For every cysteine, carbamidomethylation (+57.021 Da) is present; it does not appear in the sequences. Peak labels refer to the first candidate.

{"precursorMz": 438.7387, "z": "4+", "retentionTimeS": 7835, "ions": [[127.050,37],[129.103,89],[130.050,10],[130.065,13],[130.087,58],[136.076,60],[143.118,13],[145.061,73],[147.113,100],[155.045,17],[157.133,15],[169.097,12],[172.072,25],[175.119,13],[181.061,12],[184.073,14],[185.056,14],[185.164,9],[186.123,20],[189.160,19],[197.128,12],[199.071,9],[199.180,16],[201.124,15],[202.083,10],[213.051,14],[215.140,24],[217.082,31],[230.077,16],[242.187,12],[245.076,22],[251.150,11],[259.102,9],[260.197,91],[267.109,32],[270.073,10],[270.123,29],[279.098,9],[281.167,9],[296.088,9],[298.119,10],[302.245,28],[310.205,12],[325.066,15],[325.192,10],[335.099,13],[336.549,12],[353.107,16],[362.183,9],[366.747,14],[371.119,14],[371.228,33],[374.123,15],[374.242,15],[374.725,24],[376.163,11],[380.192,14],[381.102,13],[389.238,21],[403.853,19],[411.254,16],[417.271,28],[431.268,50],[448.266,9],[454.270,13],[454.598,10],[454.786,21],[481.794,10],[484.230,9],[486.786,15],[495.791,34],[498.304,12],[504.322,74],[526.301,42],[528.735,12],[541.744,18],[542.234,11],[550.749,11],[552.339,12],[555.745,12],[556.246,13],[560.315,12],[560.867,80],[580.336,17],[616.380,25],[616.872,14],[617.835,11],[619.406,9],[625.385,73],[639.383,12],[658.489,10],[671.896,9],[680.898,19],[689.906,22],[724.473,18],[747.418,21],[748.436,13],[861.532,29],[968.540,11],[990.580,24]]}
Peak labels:
147.113: y1
260.197: y2
389.238: y3
526.301: y4
639.383: y5
454.786: y7(2+)
504.322: y8(2+)
336.549: y8(3+)
560.867: y9(2+)
374.242: y9(3+)
625.385: y10(2+)
689.906: y11(2+)
747.418: y12(2+)
145.061: b2
259.102: b3
129.103: y1-18
130.087: y1-17
242.187: y2-18
371.228: y3-18
616.380: y10-18(2+)
616.872: y10-17(2+)
680.898: y11-18(2+)
127.050: b2-18
362.183: int LHE-18
380.192: int LHE
498.304: int EIVR
Assignment: SGNDEEIVRILHELK
Probability correct: 99%
Backbone bonds with an ion: 12 of 14; Protein: ABC transporter domain-containing protein (pmp-5, H2L034); Location: 477-491; Taxon: Caenorhabditis elegans; Neutral mass: 1750.926 Da

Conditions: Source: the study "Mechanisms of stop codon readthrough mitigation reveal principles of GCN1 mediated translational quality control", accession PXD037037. Species in the dataset: Caenorhabditis elegans and Homo sapiens. Enzyme: trypsin. Mass spectrometer: Q Exactive HF. Fragmentation method: HCD.